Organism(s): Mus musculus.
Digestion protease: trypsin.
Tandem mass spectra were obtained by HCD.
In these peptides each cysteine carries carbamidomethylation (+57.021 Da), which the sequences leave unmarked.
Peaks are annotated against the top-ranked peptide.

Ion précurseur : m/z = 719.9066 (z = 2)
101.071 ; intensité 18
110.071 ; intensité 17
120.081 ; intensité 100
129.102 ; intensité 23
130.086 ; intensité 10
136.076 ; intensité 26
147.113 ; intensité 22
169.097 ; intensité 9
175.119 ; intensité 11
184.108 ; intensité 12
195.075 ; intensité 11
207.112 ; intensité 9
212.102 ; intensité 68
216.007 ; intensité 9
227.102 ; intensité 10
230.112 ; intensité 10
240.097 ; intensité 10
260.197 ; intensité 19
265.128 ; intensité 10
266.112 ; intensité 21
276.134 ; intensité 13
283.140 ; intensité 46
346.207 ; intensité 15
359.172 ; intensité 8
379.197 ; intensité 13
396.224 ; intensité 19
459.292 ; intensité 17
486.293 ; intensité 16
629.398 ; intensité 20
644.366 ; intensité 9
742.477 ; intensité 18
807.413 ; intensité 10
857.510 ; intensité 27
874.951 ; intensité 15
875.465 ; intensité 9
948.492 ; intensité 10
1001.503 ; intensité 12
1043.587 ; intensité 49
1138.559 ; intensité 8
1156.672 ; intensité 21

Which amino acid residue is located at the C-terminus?
Lysine, i.e. K.

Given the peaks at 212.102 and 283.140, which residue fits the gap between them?
Observed difference: 71.038. Matching residue: alanine (A). Residue mass: 71.037.

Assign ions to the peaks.
101.071  Q immonium
129.102  y1-H2O
130.086  y1-NH3
147.113  y1
169.097  internal-PA
184.108  a2
195.075  b2-NH3
212.102  b2
265.128  b3-H2O
266.112  b3-NH3
283.140  b3
346.207  y3
379.197  b4-NH3
396.224  b4
459.292  y4
629.398  y6
742.477  y7
857.510  y8
1043.587  y9
1156.672  y10

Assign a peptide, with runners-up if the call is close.
NPALWDLGIIQAK 99%
Probably mixed in: AGTFQAFEQFGQQLLAHGHYASPEIK, 4+, precursor 719.61. Ions: b3 230.112, y2 260.197, y4 486.293, y9 1001.503, y10 1138.559